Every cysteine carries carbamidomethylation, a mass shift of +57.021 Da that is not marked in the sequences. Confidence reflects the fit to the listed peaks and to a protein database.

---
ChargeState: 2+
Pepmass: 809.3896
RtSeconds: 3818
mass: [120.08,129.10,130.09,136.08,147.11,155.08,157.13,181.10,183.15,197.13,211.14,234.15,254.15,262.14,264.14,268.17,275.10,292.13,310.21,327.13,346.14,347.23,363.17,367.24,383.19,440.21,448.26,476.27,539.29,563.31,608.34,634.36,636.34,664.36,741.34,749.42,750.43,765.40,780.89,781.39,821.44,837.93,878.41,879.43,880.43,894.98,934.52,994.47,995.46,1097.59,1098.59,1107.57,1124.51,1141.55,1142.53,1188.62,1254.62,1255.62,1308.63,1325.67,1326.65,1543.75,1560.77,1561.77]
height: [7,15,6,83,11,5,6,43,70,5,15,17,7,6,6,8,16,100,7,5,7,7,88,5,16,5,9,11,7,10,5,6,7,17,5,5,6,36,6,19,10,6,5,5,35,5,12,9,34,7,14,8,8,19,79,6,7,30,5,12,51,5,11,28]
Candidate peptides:
1. YQAIFDN[+0.9840]TTSLTDK (prob. 99%)
Calculated mass: 1616.7570 Da
Error: +4.7 ppm
Explained intensity: 59%
Species: Homo sapiens
Neutral mass: 1616.765 Da
Matched peaks: 147.11 y1; 262.14 y2; 476.27 y4; 563.31 y5; 664.36 y6; 765.40 y7; 880.43 y8; 995.46 y9; 1142.53 y10; 1255.62 y11; 1326.65 y12; 292.13 b2; 363.17 b3; 129.10 y1-H2O; 130.09 y1-NH3; 1124.51 y10-H2O; 1308.63 y12-H2O; 275.10 b2-NH3; 346.14 b3-NH3; 264.14 a2; 120.08 immonium F; 136.08 immonium Y

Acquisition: In terms of species, the sample is from Homo sapiens. Sample conditions: strain: HEK293T; material: cells; genotype: overexpression of Flag-tagged human RIPK1; treatment: anti-Flag pull-down of Flag-RIPK1; extract: anti-Flag immunoprecipitate, in-gel tryptic digest. Peptides were produced with trypsin as the protease. Acquired on Orbitrap Fusion with HCD.